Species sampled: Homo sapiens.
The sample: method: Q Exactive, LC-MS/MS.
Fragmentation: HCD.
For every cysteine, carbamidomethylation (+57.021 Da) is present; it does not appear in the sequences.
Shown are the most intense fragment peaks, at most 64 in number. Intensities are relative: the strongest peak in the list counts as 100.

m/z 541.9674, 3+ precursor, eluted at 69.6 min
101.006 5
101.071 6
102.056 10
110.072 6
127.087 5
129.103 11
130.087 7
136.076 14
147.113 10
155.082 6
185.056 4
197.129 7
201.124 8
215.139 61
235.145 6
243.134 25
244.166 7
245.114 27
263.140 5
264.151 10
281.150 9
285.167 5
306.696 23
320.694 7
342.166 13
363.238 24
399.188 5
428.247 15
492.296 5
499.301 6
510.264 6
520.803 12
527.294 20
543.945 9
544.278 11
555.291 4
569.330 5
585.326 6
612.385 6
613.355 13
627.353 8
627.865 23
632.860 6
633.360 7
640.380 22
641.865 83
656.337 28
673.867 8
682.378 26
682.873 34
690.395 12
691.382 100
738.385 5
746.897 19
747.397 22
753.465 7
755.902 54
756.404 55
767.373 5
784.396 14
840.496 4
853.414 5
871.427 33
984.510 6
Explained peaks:
691.382 y12^2+
641.865 b11^2+
215.139 a2
756.404 y13^2+ isotope
755.902 y13^2+
682.873 y12-17^2+
871.427 y8
656.337 y6
245.114 y2
682.378 y12-18^2+
243.134 b2
747.397 y13-17^2+
640.380 b5
527.294 b4
746.897 y13-18^2+
784.396 y7
613.355 b10^2+
342.166 y3
690.395 b12^2+
264.151 b4^2+
102.056 imm. E
627.353 y11^2+
201.124 int LS
753.465 b6
320.694 b5^2+
633.360 b11-18^2+ isotope
632.860 b11-18^2+
101.071 imm. Q
984.510 y9
612.385 a5
155.082 int GP
499.301 a4
510.264 b4-17
399.188 y4
853.414 y8-18
127.087 int GP-28
285.167 int QR
767.373 y7-17
555.291 y5
840.496 b7
Proposed peptide: LEQRILSQTRGPPE 0.99
Modified residues: none; Calculated mass: 1622.8740 Da; Mass error: +3.9 ppm; Cleavages seen: 12 of 13; From protein: Xylulose kinase (XYLB, O75191); Protein positions: 523-536; Observed mass: 1622.880 Da